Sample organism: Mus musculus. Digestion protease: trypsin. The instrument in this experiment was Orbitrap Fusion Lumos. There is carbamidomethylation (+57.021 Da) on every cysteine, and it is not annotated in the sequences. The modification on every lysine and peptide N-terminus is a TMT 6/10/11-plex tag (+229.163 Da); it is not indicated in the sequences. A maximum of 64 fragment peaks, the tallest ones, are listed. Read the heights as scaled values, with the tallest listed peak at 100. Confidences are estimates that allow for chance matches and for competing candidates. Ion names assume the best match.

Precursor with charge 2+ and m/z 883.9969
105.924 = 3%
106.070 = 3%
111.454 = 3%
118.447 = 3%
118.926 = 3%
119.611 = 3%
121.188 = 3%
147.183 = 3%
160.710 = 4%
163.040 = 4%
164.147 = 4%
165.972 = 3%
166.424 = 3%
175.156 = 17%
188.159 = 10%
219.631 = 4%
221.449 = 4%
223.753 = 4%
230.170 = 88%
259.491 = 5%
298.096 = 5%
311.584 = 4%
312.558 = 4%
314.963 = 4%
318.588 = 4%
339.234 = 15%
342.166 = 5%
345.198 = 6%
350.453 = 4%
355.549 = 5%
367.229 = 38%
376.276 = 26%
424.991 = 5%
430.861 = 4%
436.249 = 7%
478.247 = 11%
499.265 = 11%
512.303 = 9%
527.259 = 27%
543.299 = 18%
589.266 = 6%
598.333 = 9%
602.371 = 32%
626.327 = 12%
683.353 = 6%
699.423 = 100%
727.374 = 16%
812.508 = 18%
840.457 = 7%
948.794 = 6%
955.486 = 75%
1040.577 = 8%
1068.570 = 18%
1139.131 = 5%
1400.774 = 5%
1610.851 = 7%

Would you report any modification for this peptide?
No, nothing to report.

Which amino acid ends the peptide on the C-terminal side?
Lysine (K).

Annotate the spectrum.
y1 at 376.276; y3 at 602.371; y4 at 699.423; y5 at 812.508; y10 at 1400.774; b1 at 367.229; b2 at 527.259; b3 at 626.327; b4 at 727.374; b5 at 840.457; b6 at 955.486; b6²⁺ at 478.247; b7 at 1068.570; y7-NH3²⁺ at 512.303; a1 at 339.234; a2 at 499.265; a3 at 598.333; a7 at 1040.577; intact tag at 230.170

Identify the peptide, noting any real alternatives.
HCVTLDLPPEK (confident)

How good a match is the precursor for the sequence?
We calculate m/z 883.9974, so the error is -0.6 ppm.

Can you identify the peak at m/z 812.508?
Peak m/z 812.508 -> y5: the last 5 residues (LPPEK), charge 1+.

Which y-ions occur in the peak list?
y1, y3, y4, y5 and y10.

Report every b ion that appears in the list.
b1, b2, b3, b4, b5, b6 and b7.